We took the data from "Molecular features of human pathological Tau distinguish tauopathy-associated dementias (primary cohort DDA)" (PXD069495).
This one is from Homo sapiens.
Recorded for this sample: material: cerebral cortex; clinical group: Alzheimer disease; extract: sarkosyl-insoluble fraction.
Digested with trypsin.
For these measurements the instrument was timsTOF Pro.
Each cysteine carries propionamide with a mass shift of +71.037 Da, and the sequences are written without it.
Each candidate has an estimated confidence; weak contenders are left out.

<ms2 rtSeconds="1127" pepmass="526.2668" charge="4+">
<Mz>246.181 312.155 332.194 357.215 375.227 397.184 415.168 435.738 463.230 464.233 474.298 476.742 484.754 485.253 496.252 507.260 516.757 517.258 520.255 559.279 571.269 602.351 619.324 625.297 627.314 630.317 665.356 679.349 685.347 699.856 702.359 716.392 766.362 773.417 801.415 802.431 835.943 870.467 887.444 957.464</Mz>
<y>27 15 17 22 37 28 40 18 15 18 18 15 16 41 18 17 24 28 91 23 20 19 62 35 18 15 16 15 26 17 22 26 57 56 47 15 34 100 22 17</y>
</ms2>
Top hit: CGSLGNIHHK[Glutaryl]PGGGQVEVK, 35%
Precursor neutral mass: 2101.038 Da
Identified fragments:
mz,ion
246.181,y2
357.215,y3-H2O
375.227,y3
397.184,internal PGGGQ
435.738,y9²⁺
474.298,y4
496.252,internal PGGGQV
602.351,y5
685.347,y12-NH3²⁺
716.392,y7
773.417,y8
835.943,y15²⁺
870.467,y9